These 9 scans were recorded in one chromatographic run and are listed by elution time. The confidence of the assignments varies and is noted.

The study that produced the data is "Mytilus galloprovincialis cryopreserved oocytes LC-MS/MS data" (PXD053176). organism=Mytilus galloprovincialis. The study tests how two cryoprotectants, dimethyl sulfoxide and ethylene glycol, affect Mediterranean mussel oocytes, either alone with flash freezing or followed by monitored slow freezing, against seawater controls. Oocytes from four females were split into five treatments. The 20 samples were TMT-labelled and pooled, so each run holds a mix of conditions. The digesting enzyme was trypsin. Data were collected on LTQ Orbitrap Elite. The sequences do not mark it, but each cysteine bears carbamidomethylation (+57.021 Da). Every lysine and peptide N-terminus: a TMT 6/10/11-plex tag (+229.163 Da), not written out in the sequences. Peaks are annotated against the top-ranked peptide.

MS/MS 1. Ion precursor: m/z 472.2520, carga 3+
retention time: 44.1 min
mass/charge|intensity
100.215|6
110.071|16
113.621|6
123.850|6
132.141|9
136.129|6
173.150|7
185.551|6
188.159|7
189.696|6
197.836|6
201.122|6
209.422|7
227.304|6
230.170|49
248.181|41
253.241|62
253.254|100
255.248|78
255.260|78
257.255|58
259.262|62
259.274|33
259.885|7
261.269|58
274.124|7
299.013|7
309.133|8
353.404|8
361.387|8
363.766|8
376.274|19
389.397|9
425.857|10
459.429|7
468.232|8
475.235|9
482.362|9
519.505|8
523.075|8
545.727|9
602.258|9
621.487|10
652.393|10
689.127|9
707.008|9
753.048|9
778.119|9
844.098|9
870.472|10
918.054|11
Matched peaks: none
Peptide: unassigned

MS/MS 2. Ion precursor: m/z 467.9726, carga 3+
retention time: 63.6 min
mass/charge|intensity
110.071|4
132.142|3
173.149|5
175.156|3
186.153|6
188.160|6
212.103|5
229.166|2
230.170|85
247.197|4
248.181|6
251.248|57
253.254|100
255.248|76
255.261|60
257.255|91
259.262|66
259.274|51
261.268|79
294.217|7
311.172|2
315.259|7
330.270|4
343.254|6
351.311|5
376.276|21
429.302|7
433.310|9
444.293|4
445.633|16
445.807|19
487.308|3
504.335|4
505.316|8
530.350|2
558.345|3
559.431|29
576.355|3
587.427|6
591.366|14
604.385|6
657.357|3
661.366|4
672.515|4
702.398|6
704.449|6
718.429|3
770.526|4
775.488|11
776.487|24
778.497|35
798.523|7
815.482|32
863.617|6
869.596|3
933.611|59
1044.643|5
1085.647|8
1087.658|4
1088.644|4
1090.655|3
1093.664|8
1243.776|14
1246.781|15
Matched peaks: none
Peptide: unknown

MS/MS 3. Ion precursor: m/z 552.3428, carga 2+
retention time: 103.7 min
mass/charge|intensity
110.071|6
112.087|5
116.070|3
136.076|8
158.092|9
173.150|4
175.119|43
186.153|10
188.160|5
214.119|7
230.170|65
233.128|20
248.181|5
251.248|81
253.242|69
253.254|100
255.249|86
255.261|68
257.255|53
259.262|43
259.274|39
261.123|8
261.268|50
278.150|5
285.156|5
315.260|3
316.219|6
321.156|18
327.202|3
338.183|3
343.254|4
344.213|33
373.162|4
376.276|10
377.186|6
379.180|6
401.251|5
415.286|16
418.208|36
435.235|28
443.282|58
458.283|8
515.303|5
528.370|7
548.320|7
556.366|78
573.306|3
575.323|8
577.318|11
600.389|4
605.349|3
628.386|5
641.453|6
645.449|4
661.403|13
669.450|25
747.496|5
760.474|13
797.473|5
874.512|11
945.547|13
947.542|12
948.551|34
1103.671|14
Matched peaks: R-NH3 immonium 112.087; Y immonium 136.076; y(1)-NH3+ 158.092; y(1)+ 175.119; tag ion 230.170; a(1)+ 316.219; y(2)-NH3+ 321.156; y(2)+ 338.183; b(1)+ 344.213; a(2)+ 415.286; y(3)-NH3+ 418.208; y(3)+ 435.235; b(2)+ 443.282; a(3)+ 528.370; y(4)+ 548.320; b(3)+ 556.366; a(4)+ 641.453; y(5)+ 661.403; b(4)+ 669.450; y(6)+ 760.474; parent+ 1103.671
Peptide: NVLIPYR [95%]
Protein's organism: Mytilus galloprovincialis

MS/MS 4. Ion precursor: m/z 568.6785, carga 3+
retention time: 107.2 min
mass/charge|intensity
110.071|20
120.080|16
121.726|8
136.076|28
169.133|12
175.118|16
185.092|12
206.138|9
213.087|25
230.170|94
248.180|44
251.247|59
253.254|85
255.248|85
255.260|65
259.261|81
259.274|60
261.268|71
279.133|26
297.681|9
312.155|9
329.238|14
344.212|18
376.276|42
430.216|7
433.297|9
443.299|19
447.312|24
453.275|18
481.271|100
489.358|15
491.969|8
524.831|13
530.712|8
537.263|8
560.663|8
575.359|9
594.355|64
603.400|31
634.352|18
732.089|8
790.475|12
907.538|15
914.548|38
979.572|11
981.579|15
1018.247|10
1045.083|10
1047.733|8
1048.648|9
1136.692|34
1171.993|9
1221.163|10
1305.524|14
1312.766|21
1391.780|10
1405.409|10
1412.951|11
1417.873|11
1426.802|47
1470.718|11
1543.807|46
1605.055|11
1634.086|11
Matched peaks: H immonium 110.071; tag ion 230.170; b(3)++ 297.681; internal VPD 312.155; b(1)+ 344.212; y(1)+ 376.276; a(2)+ 453.275; b(2)+ 481.271; y(2)+ 489.358; b(3)+ 594.355; y(3)+ 603.400; b(5)+ 790.475; y(6)+ 914.548
Peptide: NHLPVPDVNLK [90%]
Protein's organism: Mytilus galloprovincialis

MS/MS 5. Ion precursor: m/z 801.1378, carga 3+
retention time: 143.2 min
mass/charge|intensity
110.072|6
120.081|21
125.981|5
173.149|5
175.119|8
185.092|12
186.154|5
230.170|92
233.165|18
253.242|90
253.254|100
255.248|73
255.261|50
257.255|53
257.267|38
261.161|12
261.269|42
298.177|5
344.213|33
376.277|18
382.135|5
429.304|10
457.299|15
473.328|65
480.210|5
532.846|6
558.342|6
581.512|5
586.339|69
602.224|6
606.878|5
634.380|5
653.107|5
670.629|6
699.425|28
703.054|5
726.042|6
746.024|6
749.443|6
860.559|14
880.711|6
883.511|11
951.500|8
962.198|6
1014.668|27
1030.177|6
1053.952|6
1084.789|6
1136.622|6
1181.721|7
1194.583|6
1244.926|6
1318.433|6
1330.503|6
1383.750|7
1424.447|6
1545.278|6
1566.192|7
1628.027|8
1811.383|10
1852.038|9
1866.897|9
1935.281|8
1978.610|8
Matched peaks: F immonium 120.081; tag ion 230.170; internal LPS 298.177; b(1)+ 344.213; y(1)+ 376.277; a(2)+ 429.304; b(2)+ 457.299; y(2)+ 473.328; a(3)+ 558.342; b(3)+ 586.339; b(4)+ 699.425; b(6)+ 883.511; y(5)+ 1014.668
Peptide: NIELPSLFDEPSKPK [98%]
Protein's organism: Mytilus galloprovincialis

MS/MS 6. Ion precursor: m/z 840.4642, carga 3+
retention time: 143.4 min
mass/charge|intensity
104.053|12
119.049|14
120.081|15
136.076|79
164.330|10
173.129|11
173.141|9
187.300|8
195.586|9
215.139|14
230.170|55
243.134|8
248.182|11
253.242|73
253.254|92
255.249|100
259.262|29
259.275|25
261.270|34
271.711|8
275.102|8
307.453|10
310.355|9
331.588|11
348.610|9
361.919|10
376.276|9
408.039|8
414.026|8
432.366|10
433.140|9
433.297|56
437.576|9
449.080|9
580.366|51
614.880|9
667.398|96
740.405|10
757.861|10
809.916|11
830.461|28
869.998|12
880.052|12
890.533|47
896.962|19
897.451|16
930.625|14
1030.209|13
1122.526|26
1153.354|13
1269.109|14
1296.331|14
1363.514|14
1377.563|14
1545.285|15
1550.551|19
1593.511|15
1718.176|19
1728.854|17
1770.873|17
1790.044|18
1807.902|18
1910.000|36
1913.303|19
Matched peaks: none
Peptide: unknown

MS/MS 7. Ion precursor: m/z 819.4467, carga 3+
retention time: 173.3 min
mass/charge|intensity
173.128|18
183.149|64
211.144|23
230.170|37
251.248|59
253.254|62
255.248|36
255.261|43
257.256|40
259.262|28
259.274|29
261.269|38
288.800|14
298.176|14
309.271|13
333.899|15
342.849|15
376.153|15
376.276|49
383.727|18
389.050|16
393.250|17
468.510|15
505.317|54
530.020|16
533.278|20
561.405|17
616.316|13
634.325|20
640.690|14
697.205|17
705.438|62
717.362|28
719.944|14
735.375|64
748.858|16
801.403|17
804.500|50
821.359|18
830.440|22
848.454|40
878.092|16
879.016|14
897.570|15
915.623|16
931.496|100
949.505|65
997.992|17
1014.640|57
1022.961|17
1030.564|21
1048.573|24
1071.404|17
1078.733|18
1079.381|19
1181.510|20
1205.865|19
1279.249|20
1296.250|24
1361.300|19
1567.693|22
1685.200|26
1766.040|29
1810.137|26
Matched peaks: none
Peptide: not identified

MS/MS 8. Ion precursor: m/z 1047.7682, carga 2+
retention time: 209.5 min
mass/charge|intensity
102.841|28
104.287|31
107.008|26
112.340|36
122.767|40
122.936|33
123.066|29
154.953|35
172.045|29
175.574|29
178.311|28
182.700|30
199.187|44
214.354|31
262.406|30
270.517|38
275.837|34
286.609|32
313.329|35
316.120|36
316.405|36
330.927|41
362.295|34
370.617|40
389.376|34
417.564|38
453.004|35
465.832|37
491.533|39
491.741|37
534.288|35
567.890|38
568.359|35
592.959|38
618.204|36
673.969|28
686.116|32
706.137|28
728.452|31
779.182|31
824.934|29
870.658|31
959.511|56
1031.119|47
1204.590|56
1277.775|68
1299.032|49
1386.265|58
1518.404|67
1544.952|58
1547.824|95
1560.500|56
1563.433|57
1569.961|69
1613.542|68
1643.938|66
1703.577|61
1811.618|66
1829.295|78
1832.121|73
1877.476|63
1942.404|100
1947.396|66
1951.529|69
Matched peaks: none
Peptide: unidentified

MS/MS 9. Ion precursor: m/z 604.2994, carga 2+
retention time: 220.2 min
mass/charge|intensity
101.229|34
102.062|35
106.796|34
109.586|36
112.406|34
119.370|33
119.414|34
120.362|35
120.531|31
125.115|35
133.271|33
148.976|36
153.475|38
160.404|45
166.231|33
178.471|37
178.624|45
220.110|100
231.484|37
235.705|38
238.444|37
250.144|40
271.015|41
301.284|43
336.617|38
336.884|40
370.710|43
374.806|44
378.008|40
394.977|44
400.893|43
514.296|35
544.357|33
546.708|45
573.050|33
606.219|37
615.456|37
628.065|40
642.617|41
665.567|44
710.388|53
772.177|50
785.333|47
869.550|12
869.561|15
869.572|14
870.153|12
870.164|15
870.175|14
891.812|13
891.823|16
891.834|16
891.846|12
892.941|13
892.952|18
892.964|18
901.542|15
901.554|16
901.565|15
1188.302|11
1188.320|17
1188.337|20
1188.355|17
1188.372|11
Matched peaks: none
Peptide: no confident match